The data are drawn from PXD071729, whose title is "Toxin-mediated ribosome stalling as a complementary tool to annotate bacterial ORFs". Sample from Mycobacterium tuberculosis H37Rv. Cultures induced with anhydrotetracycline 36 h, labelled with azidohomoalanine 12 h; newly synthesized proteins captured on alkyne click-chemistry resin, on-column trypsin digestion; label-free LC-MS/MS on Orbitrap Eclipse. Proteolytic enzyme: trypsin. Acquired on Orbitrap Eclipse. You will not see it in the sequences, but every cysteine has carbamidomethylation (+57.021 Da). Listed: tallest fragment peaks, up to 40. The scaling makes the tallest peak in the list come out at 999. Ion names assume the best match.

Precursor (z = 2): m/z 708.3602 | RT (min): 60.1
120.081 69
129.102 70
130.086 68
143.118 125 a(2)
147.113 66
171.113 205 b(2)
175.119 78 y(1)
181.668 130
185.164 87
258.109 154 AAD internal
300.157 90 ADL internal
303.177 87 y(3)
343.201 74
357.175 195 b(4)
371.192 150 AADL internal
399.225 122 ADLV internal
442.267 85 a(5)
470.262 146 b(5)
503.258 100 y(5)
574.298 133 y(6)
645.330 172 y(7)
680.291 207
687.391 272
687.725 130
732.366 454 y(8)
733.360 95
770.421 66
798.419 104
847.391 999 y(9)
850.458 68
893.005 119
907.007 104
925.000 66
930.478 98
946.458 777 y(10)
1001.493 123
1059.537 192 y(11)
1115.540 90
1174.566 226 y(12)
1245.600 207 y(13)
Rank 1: VAADLVDSAAAEGAR
Reliability: 0.99
PTMs: none | Formula: C58H98N18O23 | Theoretical neutral mass: 1414.7052 Da | Precursor mass error: +0.4 ppm | Matched intensity: 69% | Protein match: ParD-like antitoxin of type II toxin-antitoxin system (Rv0367c, O53702) | Position in protein: 11-25 | Organism: Mycobacterium tuberculosis | Precursor neutral mass: 1414.706 Da | Residues the ladder does not order: V1-A2, A11-E12, G13-A14